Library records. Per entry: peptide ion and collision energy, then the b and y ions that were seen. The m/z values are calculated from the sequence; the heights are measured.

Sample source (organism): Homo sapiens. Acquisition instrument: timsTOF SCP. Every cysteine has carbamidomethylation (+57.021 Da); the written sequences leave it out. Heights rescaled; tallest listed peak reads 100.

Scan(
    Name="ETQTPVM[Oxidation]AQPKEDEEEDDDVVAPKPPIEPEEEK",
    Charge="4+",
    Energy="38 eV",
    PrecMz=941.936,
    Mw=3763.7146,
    productMz=[359.156, 460.204, 534.266, 598.314, 614.306, 631.293, 646.840, 656.325, 682.359, 838.941, 873.420, 970.473, 1067.526, 1102.445, 1561.847],
    h=[97.9, 46.8, 50.3, 53.9, 61.7, 71.6, 70.9, 36.9, 100.0, 78.7, 24.1, 43.3, 22.0, 92.9, 6.4],
    annotation=["b3", "b4", "y9++", "y10++", "b11++", "y5", "y11++", "b6", "y12++", "y15++", "y7", "y8", "y9", "b19++", "y14"]
)

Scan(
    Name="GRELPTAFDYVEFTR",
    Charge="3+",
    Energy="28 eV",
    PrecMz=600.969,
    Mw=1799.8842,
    productMz=[326.177, 343.172, 363.201, 423.235, 456.257, 494.248, 538.756, 552.278, 575.780, 625.314, 651.346, 654.357, 673.325, 725.394, 763.370, 814.409, 872.439, 872.462, 929.436, 987.489, 1076.505, 1147.542, 1150.553],
    h=[100.0, 36.9, 61.5, 38.5, 22.4, 65.4, 55.9, 45.2, 53.1, 5.6, 56.4, 50.8, 78.2, 64.3, 90.5, 54.7, 30.2, 26.8, 42.5, 52.0, 20.7, 32.4, 40.2],
    annotation=["y5++", "b3", "b7++", "y3", "b4", "b9++", "y8++", "y4", "b10++", "b11++", "y5", "b6", "y11++", "b7", "b13++", "y6", "y14++", "b8", "y7", "b9", "y8", "y9", "b10"]
)

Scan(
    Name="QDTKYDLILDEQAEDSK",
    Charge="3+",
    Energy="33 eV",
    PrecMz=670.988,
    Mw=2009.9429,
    productMz=[234.145, 244.093, 345.140, 349.172, 376.167, 432.709, 461.193, 473.235, 478.214, 489.251, 517.735, 545.793, 549.251, 574.278, 603.306, 667.827, 677.310, 751.326, 806.353, 864.410, 884.436, 921.380, 977.494, 1034.464, 1147.548, 1205.605, 1334.647],
    h=[42.6, 48.5, 65.7, 57.4, 70.4, 100.0, 77.5, 13.6, 66.8, 62.1, 73.4, 75.1, 84.6, 72.8, 40.8, 36.7, 25.4, 38.5, 65.1, 71.0, 61.5, 55.0, 52.7, 71.0, 19.5, 60.9, 34.3],
    annotation=["y2", "b2", "b3", "y3", "b6++", "b7++", "y8++", "b4", "y4", "b8++", "y9++", "b9++", "y5", "y10++", "b10++", "b11++", "y6", "b6", "y7", "b7", "y15++", "y8", "b8", "y9", "y10", "b10", "b11"]
)

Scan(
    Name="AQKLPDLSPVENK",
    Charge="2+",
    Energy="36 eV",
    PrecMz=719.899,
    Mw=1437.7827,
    productMz=[261.156, 328.198, 441.282, 489.267, 586.320, 653.362, 673.352, 766.446, 786.436, 998.515, 1111.599, 1178.642],
    h=[11.9, 100.0, 93.6, 78.9, 8.3, 44.0, 68.8, 21.1, 60.5, 75.2, 82.6, 49.5],
    annotation=["y2", "b3", "b4", "y4", "y5", "b6", "y6", "b7", "y7", "y9", "y10", "b11"]
)

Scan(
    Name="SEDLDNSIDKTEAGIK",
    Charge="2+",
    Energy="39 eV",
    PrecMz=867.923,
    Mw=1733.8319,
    productMz=[317.218, 332.109, 388.255, 517.298, 560.220, 618.346, 746.441, 761.295, 861.468, 1175.627, 1347.591],
    h=[5.6, 47.2, 55.4, 51.3, 37.4, 100.0, 41.5, 65.1, 37.4, 5.6, 29.7],
    annotation=["y3", "b3", "y4", "y5", "b5", "y6", "y7", "b7", "y8", "y11", "b12"]
)

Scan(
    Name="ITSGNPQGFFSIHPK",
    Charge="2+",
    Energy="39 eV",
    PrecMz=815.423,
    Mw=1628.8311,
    productMz=[381.224, 473.235, 570.288, 581.341, 698.347, 728.409, 932.499],
    h=[38.8, 49.7, 59.9, 73.5, 100.0, 78.2, 34.7],
    annotation=["y3", "b5", "b6", "y5", "b7", "y6", "y8"]
)

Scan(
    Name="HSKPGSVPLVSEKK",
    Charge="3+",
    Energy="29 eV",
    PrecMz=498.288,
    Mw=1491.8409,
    productMz=[275.208, 297.653, 347.188, 352.221, 353.193, 395.714, 400.747, 404.250, 450.246, 452.256, 491.282, 501.790, 507.267, 570.835, 590.351, 594.299, 609.828, 693.368, 703.435, 790.421, 800.488, 899.556, 986.588, 1140.662],
    h=[37.5, 67.2, 46.4, 76.6, 77.9, 78.3, 100.0, 26.0, 18.3, 32.8, 52.8, 66.4, 23.4, 54.5, 64.3, 38.7, 35.7, 35.7, 58.3, 23.8, 48.5, 37.5, 20.0, 20.4],
    annotation=["y2", "b6++", "b7++", "y6++", "b3", "b8++", "y7++", "y3", "b4", "b9++", "y4", "b10++", "b5", "y11++", "y5", "b6", "b12++", "b7", "y6", "b8", "y7", "y8", "y9", "y11"]
)

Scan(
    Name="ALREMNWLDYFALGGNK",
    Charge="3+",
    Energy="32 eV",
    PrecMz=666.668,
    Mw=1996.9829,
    productMz=[375.199, 488.283, 715.356, 901.435, 984.479],
    h=[100.0, 40.1, 47.4, 64.3, 57.7],
    annotation=["y4", "y5", "b6", "b7", "y9"]
)

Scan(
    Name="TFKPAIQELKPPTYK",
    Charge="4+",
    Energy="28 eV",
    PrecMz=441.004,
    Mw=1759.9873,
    productMz=[310.176, 367.216, 377.218, 411.224, 474.271, 508.277, 545.308, 605.329, 658.392, 692.895, 726.417, 733.424, 846.508, 915.493, 975.551],
    h=[45.4, 25.5, 36.9, 31.4, 29.9, 35.8, 32.8, 100.0, 27.7, 30.6, 38.0, 24.0, 15.9, 29.5, 26.2],
    annotation=["y2", "y6++", "b3", "y3", "b4", "y4", "b5", "y5", "b6", "y12++", "b13++", "y6", "y7", "b8", "y8"]
)

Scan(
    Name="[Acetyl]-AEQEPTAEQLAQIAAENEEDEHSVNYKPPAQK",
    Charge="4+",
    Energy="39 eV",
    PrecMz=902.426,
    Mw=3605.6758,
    productMz=[243.098, 371.156, 416.240, 500.199, 540.314, 566.311, 597.251, 668.409, 698.299, 769.336, 821.397, 831.472, 885.918, 898.379, 942.940, 945.515, 1007.461, 1042.980, 1044.584, 1078.498, 1135.040, 1199.069, 1234.588, 1268.675, 1291.130, 1338.617, 1505.723],
    h=[34.6, 72.4, 20.2, 100.0, 30.5, 26.4, 22.3, 31.4, 20.5, 35.2, 20.8, 12.3, 18.5, 28.7, 49.9, 19.7, 17.9, 54.2, 24.0, 49.3, 40.2, 35.5, 19.1, 19.7, 15.5, 7.9, 10.6],
    annotation=["b2", "b3", "y7++", "b4", "y5", "y10++", "b5", "y6", "b6", "b7", "y14++", "y7", "y15++", "b8", "y16++", "y8", "y17++", "y18++", "y9", "y19++", "y20++", "y21++", "y22++", "y11", "y23++", "b12", "y27++"]
)

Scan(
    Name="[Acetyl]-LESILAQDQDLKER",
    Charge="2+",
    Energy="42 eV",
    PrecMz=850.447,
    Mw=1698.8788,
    productMz=[372.177, 485.261, 545.341, 598.345, 1031.512, 1102.549, 1215.633, 1328.717],
    h=[91.2, 70.3, 43.9, 100.0, 67.0, 63.7, 89.0, 25.3],
    annotation=["b3", "b4", "y4", "b5", "y8", "y9", "y10", "y11"]
)